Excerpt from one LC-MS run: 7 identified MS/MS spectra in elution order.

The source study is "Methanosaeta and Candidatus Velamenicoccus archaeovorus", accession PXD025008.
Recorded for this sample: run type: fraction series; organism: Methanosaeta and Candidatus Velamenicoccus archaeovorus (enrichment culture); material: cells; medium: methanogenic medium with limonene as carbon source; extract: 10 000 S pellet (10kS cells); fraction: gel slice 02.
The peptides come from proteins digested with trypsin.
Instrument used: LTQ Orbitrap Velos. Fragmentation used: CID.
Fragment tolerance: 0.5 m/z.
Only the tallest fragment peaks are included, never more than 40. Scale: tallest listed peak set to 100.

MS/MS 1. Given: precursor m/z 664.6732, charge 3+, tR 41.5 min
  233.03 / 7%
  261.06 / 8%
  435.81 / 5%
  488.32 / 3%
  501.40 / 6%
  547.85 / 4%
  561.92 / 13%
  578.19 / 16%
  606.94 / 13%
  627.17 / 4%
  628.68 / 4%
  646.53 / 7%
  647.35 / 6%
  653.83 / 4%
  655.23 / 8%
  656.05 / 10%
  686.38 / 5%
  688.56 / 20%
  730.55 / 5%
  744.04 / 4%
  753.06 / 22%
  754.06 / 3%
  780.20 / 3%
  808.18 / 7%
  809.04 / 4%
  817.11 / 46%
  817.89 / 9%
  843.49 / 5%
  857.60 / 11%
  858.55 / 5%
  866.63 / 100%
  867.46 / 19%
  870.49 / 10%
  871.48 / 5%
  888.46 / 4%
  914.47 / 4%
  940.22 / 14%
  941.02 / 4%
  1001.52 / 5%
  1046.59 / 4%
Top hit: IFVQEYGREPSPEEIAK (secure)
Assignments: a2 (233.03), b2 (261.06), y8^2 (435.81), b4 (488.32), b9^2 (561.92), y10^2 or y15^3 (578.19), y11^2 (606.94), y16^3 (627.17), b11^2 (653.83), y6 (686.38), y12^2 (688.56), y13^2 (753.06), b6 (780.20), y14^2 (817.11), y15-H2O^2 (857.60), y15^2 (866.63), y8 (870.49), y8 M+1 (871.48), b16-H2O^2 (914.47), y16^2 (940.22)

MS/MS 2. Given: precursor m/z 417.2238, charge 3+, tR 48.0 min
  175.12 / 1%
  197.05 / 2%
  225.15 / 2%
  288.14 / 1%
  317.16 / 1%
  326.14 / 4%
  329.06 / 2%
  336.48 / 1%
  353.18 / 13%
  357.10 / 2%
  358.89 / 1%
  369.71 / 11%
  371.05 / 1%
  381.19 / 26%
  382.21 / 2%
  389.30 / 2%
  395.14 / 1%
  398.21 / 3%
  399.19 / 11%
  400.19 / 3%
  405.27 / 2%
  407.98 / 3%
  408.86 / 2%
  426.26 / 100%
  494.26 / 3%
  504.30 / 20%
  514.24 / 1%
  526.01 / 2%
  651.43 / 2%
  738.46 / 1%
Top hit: EIGVISHYFGK (secure)
Assignments: y5^2 (326.14), y6^2 (369.71), b4-H2O (381.19), b4-H2O M+1 (382.21), b4 (399.19), b4 M+1 (400.19), y7^2 (426.26), b5-H2O (494.26), y9^2 (504.30)

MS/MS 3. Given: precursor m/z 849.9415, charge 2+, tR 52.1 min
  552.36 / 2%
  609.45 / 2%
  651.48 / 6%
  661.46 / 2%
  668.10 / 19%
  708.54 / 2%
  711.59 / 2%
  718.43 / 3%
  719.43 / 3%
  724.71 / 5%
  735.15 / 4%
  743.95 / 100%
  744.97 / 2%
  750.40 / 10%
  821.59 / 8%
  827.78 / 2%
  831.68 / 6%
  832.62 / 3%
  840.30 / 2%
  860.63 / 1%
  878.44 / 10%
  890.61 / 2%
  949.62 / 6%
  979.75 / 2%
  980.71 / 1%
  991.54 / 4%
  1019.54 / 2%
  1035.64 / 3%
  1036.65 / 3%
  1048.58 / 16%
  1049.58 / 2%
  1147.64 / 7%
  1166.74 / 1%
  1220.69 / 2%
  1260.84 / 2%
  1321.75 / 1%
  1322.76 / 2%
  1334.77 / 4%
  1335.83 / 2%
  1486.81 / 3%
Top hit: IVPEIVGIQGEEEMR (secure)
Assignments: b5 (552.36), b6 (651.48), b7 (708.54), y13^2 (743.95), y6 (750.40), b8 (821.59), y7 (878.44), b9 (949.62), y8 (991.54), y9 (1048.58), y9 M+1 (1049.58), y10 (1147.64), y13 (1486.81)

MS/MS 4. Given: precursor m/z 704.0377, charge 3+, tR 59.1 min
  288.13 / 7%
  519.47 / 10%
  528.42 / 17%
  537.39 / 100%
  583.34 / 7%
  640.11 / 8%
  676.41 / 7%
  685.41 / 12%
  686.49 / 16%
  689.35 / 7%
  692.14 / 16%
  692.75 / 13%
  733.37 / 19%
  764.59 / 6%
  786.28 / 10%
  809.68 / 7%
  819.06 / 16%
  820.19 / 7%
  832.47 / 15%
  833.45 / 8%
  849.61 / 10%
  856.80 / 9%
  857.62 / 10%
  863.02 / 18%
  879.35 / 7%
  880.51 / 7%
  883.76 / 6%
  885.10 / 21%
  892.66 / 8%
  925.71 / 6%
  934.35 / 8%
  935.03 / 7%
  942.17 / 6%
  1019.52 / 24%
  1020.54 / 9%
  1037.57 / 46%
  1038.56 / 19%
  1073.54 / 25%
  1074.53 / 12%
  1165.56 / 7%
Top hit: ELVAGLFHAVPSGVGSEGDIR (probable)
Assignments: y2 (288.13), b10^2 (519.47), y11-H2O^2 (528.42), y11^2 (537.39), b6 (583.34), b13^2 (640.11), y6 (676.41), b14^2 (689.35), y7 (733.37), y15^2 (764.59), y8 (832.47), y8 M+1 (833.45), y17^2 (849.61), y18^2 (885.10), y19-H2O^2 (925.71), y19^2 (934.35), b10-H2O (1019.52), b10-H2O M+1 (1020.54), b10 (1037.57), b10 M+1 (1038.56), y11 (1073.54), y11 M+1 (1074.53)

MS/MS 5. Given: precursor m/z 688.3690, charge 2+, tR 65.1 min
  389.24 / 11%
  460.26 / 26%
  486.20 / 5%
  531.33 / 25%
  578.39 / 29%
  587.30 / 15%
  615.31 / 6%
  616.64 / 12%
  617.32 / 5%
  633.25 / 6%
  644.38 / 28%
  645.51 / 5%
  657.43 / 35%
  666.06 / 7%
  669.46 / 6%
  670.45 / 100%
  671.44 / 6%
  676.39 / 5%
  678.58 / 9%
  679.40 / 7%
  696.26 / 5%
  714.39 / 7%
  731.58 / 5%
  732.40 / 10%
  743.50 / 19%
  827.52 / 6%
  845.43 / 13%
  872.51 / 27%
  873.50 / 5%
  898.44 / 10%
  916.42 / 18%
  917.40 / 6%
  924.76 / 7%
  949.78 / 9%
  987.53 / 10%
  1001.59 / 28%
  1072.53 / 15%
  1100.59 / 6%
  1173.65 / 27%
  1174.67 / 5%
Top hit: TTTAEEVIAALEK (secure)
Assignments: y3 (389.24), y4 (460.26), b5-H2O (486.20), y5 (531.33), y11-H2O^2 (578.39), y11^2 (587.30), b6-H2O (615.31), b6 (633.25), y6 (644.38), y6 M+1 (645.51), b7-H2O (714.39), b7 (732.40), y7 (743.50), b8-H2O (827.52), b8 (845.43), y8 (872.51), y8 M+1 (873.50), b9-H2O (898.44), b9 (916.42), b9 M+1 (917.40), b10 (987.53), y9 (1001.59), y10 (1072.53), b11 (1100.59), y11 (1173.65), y11 M+1 (1174.67)

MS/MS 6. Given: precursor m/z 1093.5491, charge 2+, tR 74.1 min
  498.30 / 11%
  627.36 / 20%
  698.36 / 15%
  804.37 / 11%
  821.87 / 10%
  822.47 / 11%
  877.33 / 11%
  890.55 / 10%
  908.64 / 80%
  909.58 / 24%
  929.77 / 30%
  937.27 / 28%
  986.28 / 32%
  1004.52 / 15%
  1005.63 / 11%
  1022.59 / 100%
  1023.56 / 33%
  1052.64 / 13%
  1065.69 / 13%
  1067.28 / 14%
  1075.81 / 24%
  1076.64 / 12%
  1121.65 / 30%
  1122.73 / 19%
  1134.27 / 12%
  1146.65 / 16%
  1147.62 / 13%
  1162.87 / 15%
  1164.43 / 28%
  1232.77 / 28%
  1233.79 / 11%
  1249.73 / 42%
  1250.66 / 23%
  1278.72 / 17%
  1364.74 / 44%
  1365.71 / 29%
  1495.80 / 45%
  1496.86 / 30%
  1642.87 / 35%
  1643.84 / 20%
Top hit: SQLSQFMDQVNPLAELTHK (secure)
Assignments: y4 (498.30), y5 (627.36), y6 (698.36), b7-H2O (804.37), y14^2 (821.87), b7 (822.47), y8-H2O (890.55), y8 (908.64), y8 M+1 (909.58), y16^2 (929.77), y17^2 (986.28), y9-H2O (1004.52), y9-H2O M+1 (1005.63), y9 (1022.59), y9 M+1 (1023.56), y10 (1121.65), y10 M+1 (1122.73), b10 (1164.43), y11-NH3 (1232.77), y11-NH3 M+1 (1233.79), y11 (1249.73), y11 M+1 (1250.66), b11 (1278.72), y12 (1364.74), y12 M+1 (1365.71), y13 (1495.80), y13 M+1 (1496.86), y14 (1642.87), y14 M+1 (1643.84)

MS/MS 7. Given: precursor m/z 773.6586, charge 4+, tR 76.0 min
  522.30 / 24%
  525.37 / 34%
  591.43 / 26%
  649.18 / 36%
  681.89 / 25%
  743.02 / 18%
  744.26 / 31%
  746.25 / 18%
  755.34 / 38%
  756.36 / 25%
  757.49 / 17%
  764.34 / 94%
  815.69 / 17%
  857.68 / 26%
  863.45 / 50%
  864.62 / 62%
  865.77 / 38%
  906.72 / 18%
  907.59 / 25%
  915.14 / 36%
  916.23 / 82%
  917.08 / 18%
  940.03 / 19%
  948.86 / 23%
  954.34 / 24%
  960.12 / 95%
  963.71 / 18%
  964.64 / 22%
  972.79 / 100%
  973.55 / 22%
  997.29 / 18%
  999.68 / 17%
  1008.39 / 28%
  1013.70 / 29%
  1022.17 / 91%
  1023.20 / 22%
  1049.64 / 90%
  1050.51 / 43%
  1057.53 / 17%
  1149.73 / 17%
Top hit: TIADSIGAGLSLIDKNFNIVWVNQVM(ox)EK (probable)
Assignments: y4 (522.30), y8^2 (525.37), y6 (764.34), y7 (863.45), b18^2 (916.23), y26^3 (960.12), b19-H2O^2 (963.71), b19^2 (972.79), y16^2 (997.29), b20^2 (1022.17), y8 (1049.64), y8 M+1 (1050.51)